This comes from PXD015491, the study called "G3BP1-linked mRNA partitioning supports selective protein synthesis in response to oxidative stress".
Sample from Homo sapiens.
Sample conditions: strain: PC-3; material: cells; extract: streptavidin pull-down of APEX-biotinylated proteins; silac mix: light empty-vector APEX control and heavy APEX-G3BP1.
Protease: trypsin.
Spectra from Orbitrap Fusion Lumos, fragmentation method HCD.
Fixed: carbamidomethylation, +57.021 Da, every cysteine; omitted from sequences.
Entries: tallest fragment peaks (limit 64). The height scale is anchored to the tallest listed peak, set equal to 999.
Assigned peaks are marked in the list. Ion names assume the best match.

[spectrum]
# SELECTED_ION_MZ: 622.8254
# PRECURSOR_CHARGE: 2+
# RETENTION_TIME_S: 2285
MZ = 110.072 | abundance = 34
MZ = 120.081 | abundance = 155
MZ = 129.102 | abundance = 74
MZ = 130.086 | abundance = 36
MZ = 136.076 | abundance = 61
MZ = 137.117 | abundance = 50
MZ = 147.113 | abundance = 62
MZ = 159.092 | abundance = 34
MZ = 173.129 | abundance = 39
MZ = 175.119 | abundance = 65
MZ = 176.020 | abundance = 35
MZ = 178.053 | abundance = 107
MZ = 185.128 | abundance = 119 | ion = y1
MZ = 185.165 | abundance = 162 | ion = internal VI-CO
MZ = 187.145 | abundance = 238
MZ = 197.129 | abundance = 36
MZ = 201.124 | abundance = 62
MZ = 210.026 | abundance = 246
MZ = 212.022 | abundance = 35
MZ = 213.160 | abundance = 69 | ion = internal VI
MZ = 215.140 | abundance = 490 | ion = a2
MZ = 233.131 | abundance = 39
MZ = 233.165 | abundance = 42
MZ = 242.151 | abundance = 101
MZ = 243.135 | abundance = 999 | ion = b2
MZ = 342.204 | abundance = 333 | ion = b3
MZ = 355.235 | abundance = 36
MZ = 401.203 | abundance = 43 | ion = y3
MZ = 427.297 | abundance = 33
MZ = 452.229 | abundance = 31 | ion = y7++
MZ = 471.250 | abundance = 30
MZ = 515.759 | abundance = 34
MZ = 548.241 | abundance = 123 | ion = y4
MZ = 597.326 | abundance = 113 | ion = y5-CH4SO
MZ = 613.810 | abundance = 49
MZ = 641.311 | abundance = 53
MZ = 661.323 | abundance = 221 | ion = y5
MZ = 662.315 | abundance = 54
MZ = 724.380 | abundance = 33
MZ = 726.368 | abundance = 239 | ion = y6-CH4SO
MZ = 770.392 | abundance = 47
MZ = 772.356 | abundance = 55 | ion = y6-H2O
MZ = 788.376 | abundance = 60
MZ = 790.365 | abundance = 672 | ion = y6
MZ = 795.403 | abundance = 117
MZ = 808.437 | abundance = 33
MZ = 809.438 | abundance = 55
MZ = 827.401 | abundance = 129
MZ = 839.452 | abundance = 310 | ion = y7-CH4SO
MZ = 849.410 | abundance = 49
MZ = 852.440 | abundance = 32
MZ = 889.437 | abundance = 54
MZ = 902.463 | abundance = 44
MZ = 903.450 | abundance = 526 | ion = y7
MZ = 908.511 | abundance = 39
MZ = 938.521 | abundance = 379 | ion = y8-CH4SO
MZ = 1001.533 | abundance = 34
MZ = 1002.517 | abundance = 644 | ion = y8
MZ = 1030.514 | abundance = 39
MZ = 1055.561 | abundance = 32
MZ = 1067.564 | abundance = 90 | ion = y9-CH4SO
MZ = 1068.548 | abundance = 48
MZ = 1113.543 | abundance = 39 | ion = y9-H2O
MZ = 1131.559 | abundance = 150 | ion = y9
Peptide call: IEVIEIM[+15.9949]TDR[+10.0083]
Estimated confidence: 0.99
Not ruled out: -
Chemical formula: C46[13C]6H91N9[15N]4O19S
Calculated monoisotopic mass: 1243.6358 Da
Explained intensity: 68%
Cleavages seen: 8 of 9
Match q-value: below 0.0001
Precursor neutral mass: 1243.636 Da
Residues whose order the peaks leave open: T8-D9